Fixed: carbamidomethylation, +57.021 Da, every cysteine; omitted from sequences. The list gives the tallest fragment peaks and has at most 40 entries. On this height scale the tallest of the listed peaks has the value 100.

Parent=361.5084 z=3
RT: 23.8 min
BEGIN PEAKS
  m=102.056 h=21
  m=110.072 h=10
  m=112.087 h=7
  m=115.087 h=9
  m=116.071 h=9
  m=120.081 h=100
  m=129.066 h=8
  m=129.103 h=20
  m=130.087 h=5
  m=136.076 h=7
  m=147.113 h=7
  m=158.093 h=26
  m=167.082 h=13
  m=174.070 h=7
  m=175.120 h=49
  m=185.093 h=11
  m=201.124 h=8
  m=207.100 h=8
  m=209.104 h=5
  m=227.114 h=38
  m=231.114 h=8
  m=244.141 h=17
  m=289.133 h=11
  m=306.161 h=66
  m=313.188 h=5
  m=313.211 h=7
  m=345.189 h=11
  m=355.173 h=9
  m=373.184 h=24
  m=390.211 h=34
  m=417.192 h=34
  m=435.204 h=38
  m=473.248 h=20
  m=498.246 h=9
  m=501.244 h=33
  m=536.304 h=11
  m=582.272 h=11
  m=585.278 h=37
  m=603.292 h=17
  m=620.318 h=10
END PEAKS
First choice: SREQFEMR
ID confidence: 99%
Lower-ranked matches: none close
Chemical formula: C44H71N15O15S
Theoretical neutral mass: 1081.4975 Da
Mass error: +5.4 ppm
Explained intensity: 67%
Bonds covered: 7 of 7
Precursor neutral mass: 1081.503 Da
Residues the ladder does not order: none
Peaks accounted for:
  175.120 y_1
  306.161 y_2
  435.204 y_3
  582.272 y_4
  498.246 y_7 2+
  244.141 b_2
  373.184 b_3
  501.244 b_4
  158.093 y_1-NH3
  289.133 y_2-NH3
  417.192 y_3-H2O
  227.114 b_2-NH3
  355.173 b_3-H2O
  345.189 a_3
  473.248 a_4
  102.056 immonium E
  112.087 immonium R-NH3
  120.081 immonium F

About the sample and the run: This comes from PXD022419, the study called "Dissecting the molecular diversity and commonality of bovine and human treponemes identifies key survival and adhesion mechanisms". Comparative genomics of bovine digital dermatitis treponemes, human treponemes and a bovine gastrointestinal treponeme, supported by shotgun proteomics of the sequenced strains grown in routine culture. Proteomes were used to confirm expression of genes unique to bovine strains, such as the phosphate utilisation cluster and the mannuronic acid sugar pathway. The sample: organism: Treponema sp. T19; material: cell pellet. The protease here was trypsin. What were the spectra measured on? Q Exactive.